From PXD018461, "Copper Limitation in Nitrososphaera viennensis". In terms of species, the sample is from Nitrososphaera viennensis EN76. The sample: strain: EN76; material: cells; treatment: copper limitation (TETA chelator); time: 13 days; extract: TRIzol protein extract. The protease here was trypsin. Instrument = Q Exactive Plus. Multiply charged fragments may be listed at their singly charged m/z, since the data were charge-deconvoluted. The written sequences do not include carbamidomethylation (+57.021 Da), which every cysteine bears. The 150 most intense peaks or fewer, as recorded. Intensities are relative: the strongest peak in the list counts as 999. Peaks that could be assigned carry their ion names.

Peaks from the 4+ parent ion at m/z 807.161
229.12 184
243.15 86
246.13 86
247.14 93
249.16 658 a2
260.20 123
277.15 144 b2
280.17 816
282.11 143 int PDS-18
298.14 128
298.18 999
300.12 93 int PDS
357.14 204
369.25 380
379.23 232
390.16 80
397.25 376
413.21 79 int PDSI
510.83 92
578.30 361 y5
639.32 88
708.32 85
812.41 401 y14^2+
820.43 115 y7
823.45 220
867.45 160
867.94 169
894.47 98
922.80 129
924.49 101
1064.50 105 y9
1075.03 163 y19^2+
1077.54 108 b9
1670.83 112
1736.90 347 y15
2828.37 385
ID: IYM[Oxidation]SQNKPVPDSIIGFLNKEDEIGFQAR
Probability: 0.90
Other candidates: nothing close
Modified residues: oxidation on M3; Source protein: Putative CRISPR-associated protein Cas8a1 (cas8a1, A0A060HUV4); Organism: Nitrososphaera viennensis; Precursor neutral mass: 3224.615 Da